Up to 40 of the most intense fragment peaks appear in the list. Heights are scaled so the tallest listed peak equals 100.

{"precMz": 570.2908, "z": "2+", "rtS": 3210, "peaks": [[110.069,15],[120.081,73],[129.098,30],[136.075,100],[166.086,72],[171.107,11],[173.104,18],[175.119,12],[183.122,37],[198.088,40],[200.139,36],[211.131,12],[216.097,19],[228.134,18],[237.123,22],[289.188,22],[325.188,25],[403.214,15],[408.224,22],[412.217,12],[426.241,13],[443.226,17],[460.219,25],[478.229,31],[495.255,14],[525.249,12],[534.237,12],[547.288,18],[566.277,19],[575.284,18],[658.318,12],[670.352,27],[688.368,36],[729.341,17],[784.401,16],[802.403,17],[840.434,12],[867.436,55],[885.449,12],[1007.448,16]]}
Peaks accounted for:
y1 +F	166.09
y2 +A	237.12
b2 +QV	228.13
b4 +YS	478.23
b5 +P	575.28
b6 +L	688.37
b7 +N	802.40
y5-H2O	547.29
b4-H2O	460.22
b6-H2O	670.35
b7-H2O	784.40
b8-H2O	885.45
a2	200.14
int. NT-H2O	198.09
int. NT	216.10
int. PLN	325.19
int. SPLN	412.22
immonium F	120.08
immonium Y	136.08
Rank 1: QVYSPLNTAF
Conf.: 0.99
Other possibilities: none close
Mods: none | Chemical formula: C53H78N12O16 | Theoretical neutral mass: 1138.5659 Da | Mass error: +1.0 ppm | Matched intensity: 61% | Bond coverage: 7 of 9 | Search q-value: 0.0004 | Observed mass: 1138.567 Da

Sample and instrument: Protein cleavage by trypsin.